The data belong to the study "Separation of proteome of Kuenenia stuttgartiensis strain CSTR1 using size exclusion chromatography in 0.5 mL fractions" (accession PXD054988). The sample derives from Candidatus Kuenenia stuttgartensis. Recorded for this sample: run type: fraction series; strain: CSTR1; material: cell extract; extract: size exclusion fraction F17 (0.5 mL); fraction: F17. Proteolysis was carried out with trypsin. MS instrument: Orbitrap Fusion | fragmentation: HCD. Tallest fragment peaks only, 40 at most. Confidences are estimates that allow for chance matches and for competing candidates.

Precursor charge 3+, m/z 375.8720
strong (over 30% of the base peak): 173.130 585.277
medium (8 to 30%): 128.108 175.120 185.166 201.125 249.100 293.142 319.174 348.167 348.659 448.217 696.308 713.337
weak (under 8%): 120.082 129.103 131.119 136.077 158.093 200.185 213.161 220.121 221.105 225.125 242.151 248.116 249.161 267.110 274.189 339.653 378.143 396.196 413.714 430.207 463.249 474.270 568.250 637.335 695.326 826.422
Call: SIVLQHEGSR, probability 0.99
Elemental formula: C47H80N16O16
Precursor mass error: +0.3 ppm
Matched intensity: 84%
Organism: Kuenenia stuttgartiensis
Observed mass: 1124.594 Da
Annotated peaks: 158.093 (y1-NH3); 173.130 (a2); 175.120 (y1); 185.166 (IV-CO internal); 201.125 (b2); 213.161 (IV internal); 242.151 (LQ internal); 249.100 (HE-H2O internal); 267.110 (HE internal); 293.142 (y5++); 319.174 (y3); 348.167 (y6-H2O++); 348.659 (y6-NH3++); 413.714 (y7++); 430.207 (y4-H2O); 448.217 (y4); 463.249 (y8++); 568.250 (y5-NH3); 585.277 (y5); 695.326 (y6-H2O); 696.308 (y6-NH3); 713.337 (y6); 826.422 (y7)